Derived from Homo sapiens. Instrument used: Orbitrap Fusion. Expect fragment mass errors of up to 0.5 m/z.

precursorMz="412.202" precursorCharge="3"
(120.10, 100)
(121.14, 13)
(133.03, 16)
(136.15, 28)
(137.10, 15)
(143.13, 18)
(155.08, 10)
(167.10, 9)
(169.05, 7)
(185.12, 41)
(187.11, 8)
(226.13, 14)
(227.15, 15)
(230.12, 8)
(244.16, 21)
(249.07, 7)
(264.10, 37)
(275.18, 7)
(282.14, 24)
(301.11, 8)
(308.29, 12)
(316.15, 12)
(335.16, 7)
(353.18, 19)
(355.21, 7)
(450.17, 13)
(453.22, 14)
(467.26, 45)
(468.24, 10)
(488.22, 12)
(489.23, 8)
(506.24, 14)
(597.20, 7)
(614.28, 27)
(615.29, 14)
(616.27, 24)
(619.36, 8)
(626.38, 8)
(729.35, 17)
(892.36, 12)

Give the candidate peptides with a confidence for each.
VDQYLYHMR(+10), very strong, 99%

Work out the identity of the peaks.
y1 at 185.12, y2 at 316.15, y3 at 453.22, y3^2+ at 227.15, y4 at 616.27, y5 at 729.35, y6 at 892.36, b4 at 506.24, b5 at 619.36, y1-18 at 167.10, b4-18 at 488.22, b5-18^2+ at 301.11, a2 at 187.11, imm(Y) at 136.15

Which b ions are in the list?
b4 and b5.